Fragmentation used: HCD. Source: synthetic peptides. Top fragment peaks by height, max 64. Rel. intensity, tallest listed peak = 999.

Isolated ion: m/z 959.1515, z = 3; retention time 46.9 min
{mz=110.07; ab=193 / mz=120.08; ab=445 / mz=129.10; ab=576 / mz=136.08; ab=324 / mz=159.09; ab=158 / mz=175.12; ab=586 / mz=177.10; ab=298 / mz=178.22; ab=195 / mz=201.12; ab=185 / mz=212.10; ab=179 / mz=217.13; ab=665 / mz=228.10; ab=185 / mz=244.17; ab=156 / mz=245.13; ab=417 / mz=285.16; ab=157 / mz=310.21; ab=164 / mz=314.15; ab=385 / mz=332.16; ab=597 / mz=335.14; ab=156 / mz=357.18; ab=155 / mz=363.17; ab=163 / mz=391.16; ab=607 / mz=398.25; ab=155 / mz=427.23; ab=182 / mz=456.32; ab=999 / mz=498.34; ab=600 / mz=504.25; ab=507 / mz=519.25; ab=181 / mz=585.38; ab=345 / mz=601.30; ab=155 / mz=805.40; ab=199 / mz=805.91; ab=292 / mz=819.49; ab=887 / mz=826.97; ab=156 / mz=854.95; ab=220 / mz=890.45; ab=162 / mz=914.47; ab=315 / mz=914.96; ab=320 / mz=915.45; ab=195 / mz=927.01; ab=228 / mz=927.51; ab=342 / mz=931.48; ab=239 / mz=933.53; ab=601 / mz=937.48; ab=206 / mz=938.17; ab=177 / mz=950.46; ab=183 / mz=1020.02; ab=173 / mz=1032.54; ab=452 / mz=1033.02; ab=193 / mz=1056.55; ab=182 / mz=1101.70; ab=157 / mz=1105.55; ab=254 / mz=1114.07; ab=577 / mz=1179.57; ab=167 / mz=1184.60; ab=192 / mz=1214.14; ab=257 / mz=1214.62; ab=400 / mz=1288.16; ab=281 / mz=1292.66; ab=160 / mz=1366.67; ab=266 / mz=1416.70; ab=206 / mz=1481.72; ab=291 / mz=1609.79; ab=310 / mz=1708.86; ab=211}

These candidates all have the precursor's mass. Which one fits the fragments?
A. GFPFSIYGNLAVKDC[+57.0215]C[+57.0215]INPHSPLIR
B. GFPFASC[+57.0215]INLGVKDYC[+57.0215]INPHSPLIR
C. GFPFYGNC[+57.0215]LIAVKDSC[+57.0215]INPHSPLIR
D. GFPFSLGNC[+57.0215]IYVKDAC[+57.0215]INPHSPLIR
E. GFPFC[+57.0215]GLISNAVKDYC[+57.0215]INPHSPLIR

A; GFPFSIYGNLAVKDC[+57.0215]C[+57.0215]INPHSPLIR. Matches among the b and y ions: 14 for A, 5 for B, 5 for C, 6 for D and 5 for E.

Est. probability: 99%
Peak assignments: 175.12: y1; 498.34: y4; 585.38: y5; 819.49: y7; 933.53: y8; 1366.67: y11; 1481.72: y12; 1609.79: y13; 805.40: y13++; 1708.86: y14; 854.95: y14++; 890.45: y15++; 1032.54: y18++; 1114.07: y19++; 1105.55: y19-NH3++; 177.10: a2; 285.16: internal GNL; 314.15: internal PFS-H2O; 332.16: internal PFS; 335.14: internal YGN; 110.07: immonium H; 120.08: immonium F; 136.08: immonium Y; 805.91: y13++ 13C